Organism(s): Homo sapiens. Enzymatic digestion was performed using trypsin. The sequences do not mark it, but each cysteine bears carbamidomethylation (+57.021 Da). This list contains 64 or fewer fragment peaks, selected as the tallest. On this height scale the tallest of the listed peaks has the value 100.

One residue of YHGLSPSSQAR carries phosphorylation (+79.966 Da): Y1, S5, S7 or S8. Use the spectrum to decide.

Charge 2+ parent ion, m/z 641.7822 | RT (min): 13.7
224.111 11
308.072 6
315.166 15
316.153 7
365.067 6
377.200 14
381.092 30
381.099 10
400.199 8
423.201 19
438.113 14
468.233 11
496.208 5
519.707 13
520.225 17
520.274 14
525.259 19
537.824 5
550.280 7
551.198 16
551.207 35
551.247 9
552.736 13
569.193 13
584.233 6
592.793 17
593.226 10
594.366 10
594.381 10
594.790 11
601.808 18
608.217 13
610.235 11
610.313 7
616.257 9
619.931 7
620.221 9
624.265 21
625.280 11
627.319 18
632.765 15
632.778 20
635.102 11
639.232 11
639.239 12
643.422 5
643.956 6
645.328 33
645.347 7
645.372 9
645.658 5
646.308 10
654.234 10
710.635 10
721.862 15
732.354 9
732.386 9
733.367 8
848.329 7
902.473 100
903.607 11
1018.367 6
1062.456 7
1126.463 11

The site is Y1, and the peptide is written Y(ph)HGLSPSSQAR. Y1, not S5, is consistent with y10(2+) at 520.274, b4 at 551.198 and y9 at 902.473. The modification must be on Y1, not on S7, to fit b4 at 551.198, y6 at 645.328 and y9 at 902.473. The ions b4 at 551.198, y6 at 645.328 and y9 at 902.473 fit Y1 and not S8.

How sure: almost certain
Identified fragments:
- 902.473: y9
- 645.328: y6
- 632.778: prec-H2O(2+)
- 627.319: y6-H2O
- 592.793: prec-H3PO4(2+)
- 551.198: b4
- 520.274: y10(2+)
- 438.113: b3
- 381.099: b2
- 732.354: y7
- 620.221: b5-H2O